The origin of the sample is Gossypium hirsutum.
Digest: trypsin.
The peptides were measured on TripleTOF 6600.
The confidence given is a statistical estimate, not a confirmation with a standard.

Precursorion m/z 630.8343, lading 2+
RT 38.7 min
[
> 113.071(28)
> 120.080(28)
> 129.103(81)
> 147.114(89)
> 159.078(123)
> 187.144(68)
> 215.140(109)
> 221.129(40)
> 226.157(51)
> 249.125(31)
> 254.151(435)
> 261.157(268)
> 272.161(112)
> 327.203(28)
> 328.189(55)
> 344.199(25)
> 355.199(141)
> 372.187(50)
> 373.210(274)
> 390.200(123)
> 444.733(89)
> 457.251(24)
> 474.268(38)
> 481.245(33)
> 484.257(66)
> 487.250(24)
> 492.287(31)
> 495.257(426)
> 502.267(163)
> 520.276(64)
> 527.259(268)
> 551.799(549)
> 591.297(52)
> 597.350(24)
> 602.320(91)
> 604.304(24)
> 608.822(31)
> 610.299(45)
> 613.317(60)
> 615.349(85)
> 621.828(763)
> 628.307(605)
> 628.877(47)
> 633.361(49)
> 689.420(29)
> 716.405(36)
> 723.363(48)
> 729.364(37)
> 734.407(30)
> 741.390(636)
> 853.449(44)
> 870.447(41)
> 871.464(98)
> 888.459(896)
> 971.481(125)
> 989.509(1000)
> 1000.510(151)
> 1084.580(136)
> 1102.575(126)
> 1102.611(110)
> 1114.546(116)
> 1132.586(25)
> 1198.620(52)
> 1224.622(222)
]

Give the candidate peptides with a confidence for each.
{"GTLTFLTHENK": 0.99}

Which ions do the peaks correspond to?
147.114 (y1 +K) | 261.157 (y2 +N) | 390.200 (y3 +E) | 527.259 (y4 +H) | 628.307 (y5 +T) | 741.390 (y6 +L) | 888.459 (y7 +F) | 444.733 (y7^2) | 989.509 (y8 +T) | 495.257 (y8^2) | 1102.575 (y9 +L) | 551.799 (y9^2) | 602.320 (y10^2 +T) | 159.078 (b2 +GT) | 272.161 (b3 +L) | 373.210 (b4 +T) | 520.276 (b5 +F) | 633.361 (b6 +L) | 734.407 (b7 +T) | 871.464 (b8 +H) | 1000.510 (b9 +E) | 1114.546 (b10 +N) | 129.103 (y1-H2O) | 372.187 (y3-H2O) | 610.299 (y5-H2O) | 870.447 (y7-H2O) | 971.481 (y8-H2O) | 1084.580 (y9-H2O) | 254.151 (b3-H2O) | 355.199 (b4-H2O) | 502.267 (b5-H2O) | 615.349 (b6-H2O) | 716.405 (b7-H2O) | 853.449 (b8-H2O) | 621.828 (precursor-H2O^2) | 187.144 (internal TL-CO) | 215.140 (internal TL) | 221.129 (internal TF-CO) | 249.125 (internal TF) | 481.245 (internal LTHE) | 120.080 (immonium F)

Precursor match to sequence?
The error is +2.4 ppm relative to the theoretical m/z of 630.8328.

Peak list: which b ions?
b2, b3, b4, b5, b6, b7, b8, b9 and b10.

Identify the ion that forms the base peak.
Peak m/z 989.509 -> y8: the last 8 residues (TFLTHENK), charge 1+.